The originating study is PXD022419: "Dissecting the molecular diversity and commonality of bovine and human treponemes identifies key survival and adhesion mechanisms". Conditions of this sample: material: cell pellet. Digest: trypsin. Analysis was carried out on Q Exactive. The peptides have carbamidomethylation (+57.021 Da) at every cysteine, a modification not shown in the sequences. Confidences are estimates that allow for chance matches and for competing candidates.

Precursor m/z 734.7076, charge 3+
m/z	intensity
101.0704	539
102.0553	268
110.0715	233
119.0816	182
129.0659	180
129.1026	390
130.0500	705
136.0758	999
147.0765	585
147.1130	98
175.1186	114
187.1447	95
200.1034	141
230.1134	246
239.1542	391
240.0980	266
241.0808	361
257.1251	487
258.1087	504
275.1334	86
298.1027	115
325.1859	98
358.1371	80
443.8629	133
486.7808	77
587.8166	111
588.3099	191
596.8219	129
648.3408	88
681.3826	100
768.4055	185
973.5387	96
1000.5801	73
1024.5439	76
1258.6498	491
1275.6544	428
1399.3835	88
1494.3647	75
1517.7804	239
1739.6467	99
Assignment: QAGIKLEHLSDTIEQYTQQ (strong, 90%)
Share of listed intensity explained: 61%; Backbone bonds with an ion: 6 of 18; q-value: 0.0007; Observed mass: 2201.101 Da; Stretches of unproven order: Q1-A2, I4-D11, T12-E14, Q15-T17
Assigned peaks: y1 +Q (147.08) | y2 +Q (275.13) | b2 +QA (200.10) | b3 +G (257.13) | b11++ (596.82) | b14++ +TIE (768.41) | y1-H2O (129.07) | y1-NH3 (130.05) | y2-NH3 (258.11) | b3-NH3 (240.10) | b9-NH3 (973.54) | b9-H2O++ (486.78) | b11-H2O++ (587.82) | b11-NH3++ (588.31) | a1 (101.07) | internal-TQ (230.11) | Imm-E (102.06) | Imm-H (110.07) | Imm-Y (136.08)